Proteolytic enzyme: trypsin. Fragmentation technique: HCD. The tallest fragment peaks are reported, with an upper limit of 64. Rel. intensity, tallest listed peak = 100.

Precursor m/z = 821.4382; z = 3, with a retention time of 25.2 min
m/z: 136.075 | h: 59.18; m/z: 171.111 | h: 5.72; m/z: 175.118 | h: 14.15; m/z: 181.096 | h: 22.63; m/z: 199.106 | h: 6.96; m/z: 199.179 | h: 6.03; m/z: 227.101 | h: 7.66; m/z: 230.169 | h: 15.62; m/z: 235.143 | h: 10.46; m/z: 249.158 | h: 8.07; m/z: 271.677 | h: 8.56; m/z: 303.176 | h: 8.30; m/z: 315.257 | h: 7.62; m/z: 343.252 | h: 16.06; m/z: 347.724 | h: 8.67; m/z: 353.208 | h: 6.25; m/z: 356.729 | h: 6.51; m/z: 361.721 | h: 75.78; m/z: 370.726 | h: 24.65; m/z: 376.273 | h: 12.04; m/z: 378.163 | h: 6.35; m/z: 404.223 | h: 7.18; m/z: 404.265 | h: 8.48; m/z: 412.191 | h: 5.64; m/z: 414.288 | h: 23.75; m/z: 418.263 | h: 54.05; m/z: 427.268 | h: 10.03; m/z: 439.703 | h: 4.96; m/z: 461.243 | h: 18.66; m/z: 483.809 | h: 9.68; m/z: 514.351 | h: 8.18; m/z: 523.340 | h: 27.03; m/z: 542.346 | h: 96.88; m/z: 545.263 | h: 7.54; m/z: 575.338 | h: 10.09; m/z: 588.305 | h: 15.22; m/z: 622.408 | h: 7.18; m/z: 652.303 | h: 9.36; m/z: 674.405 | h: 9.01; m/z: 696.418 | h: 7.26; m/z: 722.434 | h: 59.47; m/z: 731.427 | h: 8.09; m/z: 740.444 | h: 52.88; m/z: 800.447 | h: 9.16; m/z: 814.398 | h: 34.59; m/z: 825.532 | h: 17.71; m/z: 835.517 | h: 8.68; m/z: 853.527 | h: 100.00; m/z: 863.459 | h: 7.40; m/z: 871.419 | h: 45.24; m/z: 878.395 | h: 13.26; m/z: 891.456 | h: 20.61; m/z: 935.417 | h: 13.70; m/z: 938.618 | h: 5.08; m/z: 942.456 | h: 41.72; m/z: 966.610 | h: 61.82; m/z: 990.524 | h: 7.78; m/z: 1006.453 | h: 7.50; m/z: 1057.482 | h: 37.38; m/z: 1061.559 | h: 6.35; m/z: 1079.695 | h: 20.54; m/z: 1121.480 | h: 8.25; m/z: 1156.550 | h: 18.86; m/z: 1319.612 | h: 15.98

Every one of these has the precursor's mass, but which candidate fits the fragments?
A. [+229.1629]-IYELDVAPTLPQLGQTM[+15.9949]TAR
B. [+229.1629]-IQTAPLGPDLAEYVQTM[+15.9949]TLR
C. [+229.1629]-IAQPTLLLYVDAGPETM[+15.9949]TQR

Choice C, [+229.1629]-IAQPTLLLYVDAGPETM[+15.9949]TQR.

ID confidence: 0.99
Interpreted peaks: 136.08 immonium Y, 171.11 internal PT-CO, 175.12 y1, 181.10 internal PT-H2O, 199.11 internal PT, 227.10 internal PE, 230.17 tag ion, 303.18 y2, 315.26 a1, 343.25 b1, 378.16 internal YVD, 404.22 y3, 414.29 b2, 439.70 y7²⁺, 514.35 a3, 542.35 b3, 588.31 y5-CH4SO, 652.30 y5, 722.43 b5-H2O, 740.44 b5, 814.40 y7-CH4SO, 825.53 a6, 835.52 b6-H2O, 853.53 b6, 871.42 y8-CH4SO, 878.40 y7, 935.42 y8, 938.62 a7, 942.46 y9-CH4SO, 966.61 b7, 1006.45 y9, 1057.48 y10-CH4SO, 1079.70 b8, 1121.48 y10, 1156.55 y11-CH4SO, 1319.61 y12-CH4SO